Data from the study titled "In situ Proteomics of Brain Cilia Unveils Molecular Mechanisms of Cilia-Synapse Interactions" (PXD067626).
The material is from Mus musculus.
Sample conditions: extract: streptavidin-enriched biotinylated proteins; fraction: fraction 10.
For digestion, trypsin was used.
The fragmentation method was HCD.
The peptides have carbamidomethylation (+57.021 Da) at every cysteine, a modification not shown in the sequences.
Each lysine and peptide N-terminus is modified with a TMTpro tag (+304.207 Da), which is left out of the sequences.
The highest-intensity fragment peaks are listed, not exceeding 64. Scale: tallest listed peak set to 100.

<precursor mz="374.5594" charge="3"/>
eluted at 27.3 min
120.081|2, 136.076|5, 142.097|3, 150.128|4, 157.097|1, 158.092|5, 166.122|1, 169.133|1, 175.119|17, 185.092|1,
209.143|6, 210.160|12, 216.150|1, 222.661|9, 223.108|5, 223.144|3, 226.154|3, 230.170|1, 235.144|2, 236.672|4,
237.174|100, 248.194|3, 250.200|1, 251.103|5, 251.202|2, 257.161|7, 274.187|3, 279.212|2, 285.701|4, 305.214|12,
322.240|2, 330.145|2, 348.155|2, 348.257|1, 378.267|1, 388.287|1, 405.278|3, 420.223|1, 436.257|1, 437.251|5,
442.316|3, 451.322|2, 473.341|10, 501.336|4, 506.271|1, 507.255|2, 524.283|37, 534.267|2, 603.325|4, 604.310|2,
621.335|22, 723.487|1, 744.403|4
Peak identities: 136.08: Y immonium, 158.09: y1-NH3, 175.12: y1, 257.16: y2-NH3, 274.19: y2, 305.21: whole tag, 330.15: internal PSY-H2O, 348.16: internal PSY, 420.22: y3-NH3, 437.25: y3, 473.34: a2, 501.34: b2, 506.27: y4-H2O, 507.26: y4-NH3, 524.28: y4, 603.33: y5-H2O, 604.31: y5-NH3, 621.34: y5
What it could be:
1) VPPSYVR	low, 60%
2) VPSPYVR	very low, 10%
These differ by one swap of neighbours.